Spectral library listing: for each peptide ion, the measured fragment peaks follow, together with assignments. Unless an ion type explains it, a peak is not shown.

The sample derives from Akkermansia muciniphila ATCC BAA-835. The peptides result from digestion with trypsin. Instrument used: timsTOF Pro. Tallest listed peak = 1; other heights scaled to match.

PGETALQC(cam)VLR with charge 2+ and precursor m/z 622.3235
[284.125 0.075] "b3"
[288.201 0.011] "y2"
[387.273 0.014] "y3"
[438.194 0.016] "b5-H2O"
[456.207 0.030] "b5"
[547.304 0.039] "y4"
[613.321 0.041] "p-H2O 2+"
[613.814 0.029] "p-NH3 2+"
[675.357 0.079] "y5"
[697.347 0.013] "b7"
[788.441 0.084] "y6"
[859.483 0.053] "y7"
[960.520 0.050] "y8"
[1146.592 0.038] "y10"
[1243.642 1.000] "p"
Est. probability: 99%

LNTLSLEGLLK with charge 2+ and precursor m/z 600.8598
[228.135 0.060] "b2"
[329.184 0.070] "b3"
[478.298 0.172] "y9-H2O 2+"
[487.298 0.142] "y9 2+"
[559.346 0.275] "y5"
[591.858 0.204] "p-H2O 2+"
[592.344 0.100] "p-NH3 2+"
[672.427 0.203] "y6"
[741.452 0.070] "y7-H2O"
[759.457 1.000] "y7"
[872.543 0.146] "y8"
[973.593 0.335] "y9"
Est. probability: 99%

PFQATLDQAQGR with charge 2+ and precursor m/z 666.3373
[217.135 0.024] "a2"
[245.129 0.038] "b2"
[345.191 0.013] "a3"
[360.196 0.026] "y3"
[373.187 0.126] "b3"
[431.235 0.017] "y4"
[444.222 0.073] "b4"
[527.259 0.035] "b5-H2O"
[535.270 0.025] "y10-H2O 2+"
[535.772 0.028] "y10-H2O 2+ isotope"
[544.270 0.063] "y10 2+"
[559.293 0.089] "y5"
[640.342 0.021] "b6-H2O"
[657.327 0.061] "p-H2O 2+"
[658.355 0.017] "b6"
[674.318 0.112] "y6"
[773.381 0.022] "b7"
[787.401 0.108] "y7"
[888.450 0.128] "y8"
[941.473 0.011] "y9-H2O"
[959.488 0.136] "y9"
[1087.546 0.074] "y10"
[1216.591 0.021] "y11-H2O"
[1234.618 0.055] "y11"
[1331.666 1.000] "p"
Est. probability: 99%

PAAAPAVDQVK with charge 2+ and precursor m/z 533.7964
[240.138 0.166] "b3"
[283.179 0.107] "a4"
[311.171 0.134] "b4"
[374.240 0.066] "y3"
[378.717 0.063] "y7 2+"
[383.192 0.049] "int. PAVD"
[511.249 0.093] "int. PAVDQ"
[659.366 0.119] "y6"
[738.409 0.046] "y7-H2O"
[756.424 1.000] "y7"
[827.466 0.107] "y8"
[898.501 0.464] "y9"
[969.538 0.188] "y10"
[1066.588 0.774] "p"
Est. probability: 99%

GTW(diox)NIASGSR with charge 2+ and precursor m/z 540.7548
[319.171 0.054] "y3"
[359.135 0.088] "b3-H2O"
[406.204 0.323] "y4"
[474.158 0.039] "b4-NH3"
[477.240 1.000] "y5"
[491.186 0.104] "b4"
[517.238 0.041] "int. W(diox)NIA"
[531.750 0.089] "p-H2O 2+"
[532.243 0.089] "p-NH3 2+"
[576.274 0.075] "a5"
[586.260 0.049] "b5-H2O"
[587.238 0.084] "b5-NH3"
[590.322 0.252] "y6"
[604.270 0.102] "b5"
[675.299 0.032] "b6"
[704.364 0.246] "y7"
[922.437 0.117] "y8"
Est. probability: 90%

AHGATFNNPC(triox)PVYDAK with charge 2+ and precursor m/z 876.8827
[218.150 0.021] "y2"
[333.177 0.487] "y3"
[337.161 0.028] "b4"
[438.212 0.027] "b5"
[496.238 0.782] "y4"
[567.263 0.045] "b6-H2O"
[608.237 0.043] "int. PC(triox)PVY"
[671.323 0.021] "a7"
[674.351 0.022] "y6-H2O"
[681.311 0.032] "b7-H2O"
[692.356 0.876] "y6"
[699.314 0.137] "b7"
[796.328 0.043] "b8-NH3"
[813.360 0.366] "b8"
[843.348 0.026] "y7"
[940.409 0.107] "y8"
[1061.411 0.053] "b10"
[1752.762 1.000] "p"
Est. probability: 90%